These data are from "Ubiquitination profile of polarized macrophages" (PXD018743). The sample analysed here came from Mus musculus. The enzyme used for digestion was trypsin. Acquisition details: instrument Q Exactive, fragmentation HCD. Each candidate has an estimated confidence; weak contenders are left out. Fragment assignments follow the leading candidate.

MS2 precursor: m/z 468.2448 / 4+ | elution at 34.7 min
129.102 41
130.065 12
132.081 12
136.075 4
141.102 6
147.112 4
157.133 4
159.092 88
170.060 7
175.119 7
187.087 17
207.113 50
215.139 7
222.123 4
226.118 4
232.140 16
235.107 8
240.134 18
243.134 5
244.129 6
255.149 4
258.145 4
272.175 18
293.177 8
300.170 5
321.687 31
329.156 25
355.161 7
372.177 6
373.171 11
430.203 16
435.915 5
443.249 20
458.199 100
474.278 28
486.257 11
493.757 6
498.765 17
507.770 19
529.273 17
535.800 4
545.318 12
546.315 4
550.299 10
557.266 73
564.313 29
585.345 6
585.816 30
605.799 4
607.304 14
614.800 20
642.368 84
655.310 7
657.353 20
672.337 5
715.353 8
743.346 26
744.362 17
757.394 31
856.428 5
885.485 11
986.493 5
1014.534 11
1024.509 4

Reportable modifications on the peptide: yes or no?
Yes. Mods: a diglycine remnant of ubiquitin on K13.

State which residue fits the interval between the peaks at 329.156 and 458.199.
The distance between the peaks is 129.043, which fits the residue mass of glutamate (E), 129.043.

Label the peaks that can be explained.
ion	m/z
b4	458.199
Imm-W	159.092
y5	642.368
b5	557.266
y6	757.394
y5^2+	321.687
y9^2+	564.313
y3	474.278
b6	743.346
b3	329.156
y7^2+	443.249
b10^2+	614.800
y10^2+	657.353
y8^2+	507.770
EK-H2O internal	240.134
WI-CO internal	272.175
a5	529.273
y8-H2O^2+	498.765
y2	232.140
a4	430.203
y4	545.318
IEKD internal	486.257
y7	885.485
y8	1014.534
EKD internal	373.171
a6	715.353
IE-CO internal	215.139
EKD-H2O internal	355.161
y1	175.119
b6^2+	372.177
KD internal	244.129
b7	856.428
WI internal	300.170
IE internal	243.134
EK internal	258.145
b10-H2O^2+	605.799

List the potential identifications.
1) RGDEVWIEKDPAK[+114.0429]GR, probability 0.99

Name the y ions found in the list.
y1, y2, y3, y4, y5, y6, y7, y8, y9 and y10.

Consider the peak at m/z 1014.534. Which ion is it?
m/z 1014.534, ion y8, the last 8 residues (EKDPAKGR), charge 1+.

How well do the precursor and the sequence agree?
A theoretical m/z of 468.2446 puts the error at +0.4 ppm.

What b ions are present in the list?
b3, b4, b5, b6, b7 and b10.